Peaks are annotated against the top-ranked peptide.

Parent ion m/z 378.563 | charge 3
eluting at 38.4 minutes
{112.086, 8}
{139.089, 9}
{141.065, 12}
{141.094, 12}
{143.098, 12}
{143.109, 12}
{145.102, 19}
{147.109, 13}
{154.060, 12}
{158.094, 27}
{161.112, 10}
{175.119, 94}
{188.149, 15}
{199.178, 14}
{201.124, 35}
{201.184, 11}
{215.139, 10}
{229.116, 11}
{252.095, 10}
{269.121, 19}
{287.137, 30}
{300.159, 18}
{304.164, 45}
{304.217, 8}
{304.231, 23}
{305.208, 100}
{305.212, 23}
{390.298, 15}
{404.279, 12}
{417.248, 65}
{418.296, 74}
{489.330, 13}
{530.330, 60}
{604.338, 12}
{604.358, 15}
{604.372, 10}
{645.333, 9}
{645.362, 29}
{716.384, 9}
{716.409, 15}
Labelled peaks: 112.086 is Imm-R-NH3; 158.094 is y1-NH3; 175.119 is y1; 201.124 is int. DL-CO; 229.116 is int. DL; 287.137 is y2-NH3; 304.164 is y2; 305.212 is intact tag; 390.298 is a1; 417.248 is y3; 418.296 is b1; 489.330 is b2; 530.330 is y4; 604.358 is b3; 645.362 is y5; 716.384 is y6
ID: [iTRAQ8plex]-LADLIER
Probability correct: 95%
Also possible: [iTRAQ8plex]-IADIIER (5%)
Mass alone cannot separate the I and L versions.
PTMs: an iTRAQ 8-plex tag on the N-terminus
Share of listed intensity explained: 58%
Cleavages seen: 6 of 6
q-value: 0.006
Precursor neutral mass: 1132.667 Da
Stretches of unproven order: none

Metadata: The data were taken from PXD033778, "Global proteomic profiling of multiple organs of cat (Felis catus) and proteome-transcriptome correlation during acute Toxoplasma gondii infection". The sample analysed here came from Felis catus. Proteolysis: trypsin. Instrument | TripleTOF 5600.